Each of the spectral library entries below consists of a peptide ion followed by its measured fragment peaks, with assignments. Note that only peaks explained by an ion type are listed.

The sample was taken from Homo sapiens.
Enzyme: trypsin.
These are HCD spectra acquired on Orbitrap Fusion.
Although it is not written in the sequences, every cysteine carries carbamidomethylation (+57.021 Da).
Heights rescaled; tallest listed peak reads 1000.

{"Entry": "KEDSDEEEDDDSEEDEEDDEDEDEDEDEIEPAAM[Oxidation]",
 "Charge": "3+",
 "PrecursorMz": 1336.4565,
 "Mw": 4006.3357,
 "masses": [166.053, 169.097, 237.090, 240.134, 308.127, 387.169, 405.180, 516.212, 534.223, 647.308, 704.273, 776.347, 826.783, 833.315, 884.295, 891.375, 948.818, 962.359, 1013.338, 1070.854, 1071.352, 1077.385, 1128.364, 1135.444, 1192.415, 1192.886, 1193.390, 1307.437],
 "heights": [184, 11, 170, 40, 27, 10, 1000, 41, 223, 23, 17, 13, 11, 27, 13, 16, 33, 32, 39, 15, 22, 18, 11, 13, 11, 13, 33, 15],
 "assignment": ["y1", "int. PA", "y2", "b2-H2O", "y3", "y4-H2O", "y4", "y5-H2O", "y5", "y6", "b6", "y7", "b14 2+", "b7", "b15 2+", "y8", "b16 2+", "b8", "b17 2+", "b18 2+", "b18 2+ isotope", "b9", "b19 2+", "y10", "b10", "b20 2+", "b20 2+ isotope", "b11"]}
Estimated probability: 0.99

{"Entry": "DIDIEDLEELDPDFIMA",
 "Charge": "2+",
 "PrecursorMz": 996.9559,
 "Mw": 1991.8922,
 "masses": [104.053, 120.081, 221.095, 334.179, 344.145, 360.156, 457.228, 473.240, 475.183, 586.273, 604.282, 693.328, 701.295, 808.354, 814.383, 921.443, 925.419, 943.427, 1050.480, 1054.460, 1072.468, 1167.541, 1179.522, 1185.551, 1300.579, 1512.656, 1659.731, 1772.814],
 "heights": [150, 181, 1000, 170, 169, 93, 177, 125, 138, 235, 129, 807, 228, 979, 503, 146, 83, 567, 273, 87, 721, 84, 158, 870, 519, 80, 168, 110],
 "assignment": ["imm M", "imm F", "y2", "y3", "b3", "int. PDF", "b4", "int. PDFI", "int. DPDF", "b5", "int. PDFIM", "y6", "b6", "y7", "b7", "y8", "b8-H2O", "b8", "y9", "b9-H2O", "b9", "b10-H2O", "y10", "b10", "b11", "b13", "b14", "b15"]}
Estimated probability: 0.99

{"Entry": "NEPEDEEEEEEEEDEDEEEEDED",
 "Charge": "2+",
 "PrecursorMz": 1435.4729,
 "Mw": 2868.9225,
 "masses": [245.077, 263.088, 374.118, 378.114, 470.188, 489.146, 503.162, 507.157, 618.189, 636.200, 714.258, 747.231, 765.242, 843.300, 876.273, 894.283, 972.344, 991.301, 1009.314, 1101.385, 1120.346, 1138.355, 1230.427, 1235.374, 1253.380, 1359.469, 1382.421, 1488.514, 1511.464, 1617.554, 1640.508],
 "heights": [382, 146, 146, 765, 198, 134, 173, 900, 173, 1000, 290, 227, 661, 491, 380, 306, 722, 181, 659, 964, 252, 236, 838, 140, 958, 812, 491, 490, 399, 346, 188],
 "assignment": ["y2-H2O", "y2", "int. EDE", "y3", "b4", "y4-H2O", "int. EDEE", "y4", "y5-H2O", "y5", "b6", "y6-H2O", "y6", "b7", "y7-H2O", "y7", "b8", "y8-H2O", "y8", "b9", "y9-H2O", "y9", "b10", "y10-H2O", "y10", "b11", "y11", "b12", "y12", "b13", "y13"]}
Estimated probability: 0.99